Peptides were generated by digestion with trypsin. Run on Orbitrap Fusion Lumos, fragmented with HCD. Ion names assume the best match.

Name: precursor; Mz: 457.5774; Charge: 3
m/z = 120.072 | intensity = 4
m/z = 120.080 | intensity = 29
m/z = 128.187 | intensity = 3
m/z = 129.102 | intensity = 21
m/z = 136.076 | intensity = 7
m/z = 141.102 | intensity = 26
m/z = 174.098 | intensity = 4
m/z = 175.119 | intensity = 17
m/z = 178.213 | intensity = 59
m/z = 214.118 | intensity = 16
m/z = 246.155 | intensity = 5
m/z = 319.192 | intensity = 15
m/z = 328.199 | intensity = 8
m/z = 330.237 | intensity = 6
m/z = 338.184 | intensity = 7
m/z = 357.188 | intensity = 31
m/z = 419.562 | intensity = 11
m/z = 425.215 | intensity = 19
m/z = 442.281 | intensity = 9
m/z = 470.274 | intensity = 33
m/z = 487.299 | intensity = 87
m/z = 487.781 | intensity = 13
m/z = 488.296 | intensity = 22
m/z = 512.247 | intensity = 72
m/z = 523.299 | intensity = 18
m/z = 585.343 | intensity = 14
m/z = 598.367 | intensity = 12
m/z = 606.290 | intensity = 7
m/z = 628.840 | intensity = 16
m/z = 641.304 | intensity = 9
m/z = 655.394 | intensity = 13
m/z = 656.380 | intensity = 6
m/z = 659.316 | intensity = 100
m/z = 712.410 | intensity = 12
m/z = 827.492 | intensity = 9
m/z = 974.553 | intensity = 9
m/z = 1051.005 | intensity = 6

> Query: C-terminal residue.
R, that is, arginine.

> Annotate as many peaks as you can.
immonium F	120.080
immonium Y	136.076
y1	175.119
y2	338.184
b3	357.188
y3	425.215
a4	442.281
b4	470.274
y4	512.247
y5-H2O	641.304
y5	659.316
b5	712.410

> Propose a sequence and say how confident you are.
RAEIK[+114.0429]FSSYR
Confidence: confident
Could also be: -

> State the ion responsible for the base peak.
m/z 659.316 = y5; the last 5 residues (FSSYR), charge 1+.

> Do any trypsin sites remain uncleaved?
1 left uncut: after R1.

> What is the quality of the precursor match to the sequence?
Since the calculated m/z is 457.5774, the error works out to +0.1 ppm.